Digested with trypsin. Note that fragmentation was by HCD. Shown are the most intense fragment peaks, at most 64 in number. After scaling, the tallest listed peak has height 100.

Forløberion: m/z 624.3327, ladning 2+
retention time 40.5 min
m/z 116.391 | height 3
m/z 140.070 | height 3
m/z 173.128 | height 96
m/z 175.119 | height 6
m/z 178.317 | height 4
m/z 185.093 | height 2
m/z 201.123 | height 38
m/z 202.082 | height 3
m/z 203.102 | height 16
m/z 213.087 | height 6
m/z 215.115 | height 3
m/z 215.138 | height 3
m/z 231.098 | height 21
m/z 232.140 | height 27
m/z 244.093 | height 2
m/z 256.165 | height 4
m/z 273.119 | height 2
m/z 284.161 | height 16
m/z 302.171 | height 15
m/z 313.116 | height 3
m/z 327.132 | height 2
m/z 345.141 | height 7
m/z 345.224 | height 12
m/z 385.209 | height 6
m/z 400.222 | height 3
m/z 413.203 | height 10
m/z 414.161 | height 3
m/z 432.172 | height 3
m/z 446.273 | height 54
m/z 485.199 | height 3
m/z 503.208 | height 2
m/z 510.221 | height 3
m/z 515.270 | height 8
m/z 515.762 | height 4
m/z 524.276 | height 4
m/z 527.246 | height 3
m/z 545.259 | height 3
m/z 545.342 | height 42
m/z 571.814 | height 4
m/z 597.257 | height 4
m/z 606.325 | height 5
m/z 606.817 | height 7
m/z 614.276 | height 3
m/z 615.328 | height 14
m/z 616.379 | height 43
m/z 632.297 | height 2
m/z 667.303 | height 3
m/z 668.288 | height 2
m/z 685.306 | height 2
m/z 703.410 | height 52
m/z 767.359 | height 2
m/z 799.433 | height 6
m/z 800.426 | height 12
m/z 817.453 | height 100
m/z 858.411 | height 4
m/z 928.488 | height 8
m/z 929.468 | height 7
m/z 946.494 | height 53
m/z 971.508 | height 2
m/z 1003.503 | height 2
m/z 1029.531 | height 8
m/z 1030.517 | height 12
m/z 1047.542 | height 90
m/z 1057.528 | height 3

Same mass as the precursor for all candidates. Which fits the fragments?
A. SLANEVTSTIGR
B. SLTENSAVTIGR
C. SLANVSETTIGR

B = SLTENSAVTIGR. Ion matches (b and y): 7 for A, 14 for B and 7 for C.

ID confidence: 0.99
Fragment annotation: 817.453 = y8, 173.128 = a2, 1047.542 = y10, 446.273 = y4, 946.494 = y9, 703.410 = y7, 616.379 = y6, 545.342 = y5, 201.123 = b2, 232.140 = y2, 231.098 = TE internal, 203.102 = TE-CO internal, 284.161 = b3-H2O, 302.171 = b3, 615.328 = prec-H2O++, 345.224 = y3, 800.426 = y8-NH3, 1030.517 = y10-NH3, 413.203 = b4-H2O, 515.270 = y10-H2O++, 928.488 = y9-H2O, 1029.531 = y10-H2O, 345.141 = TEN internal, 929.468 = y9-NH3, 175.119 = y1, 213.087 = TE-H2O internal, 524.276 = y10++, 515.762 = y10-NH3++, 571.814 = y11-H2O++, 527.246 = b5-H2O, 202.082 = NS internal, 215.138 = LT internal, 432.172 = TENS internal, 614.276 = b6-H2O, 215.115 = y2-NH3, 545.259 = b5, 400.222 = y8-H2O++, 327.132 = TEN-H2O internal, 244.093 = EN internal, 273.119 = NSA internal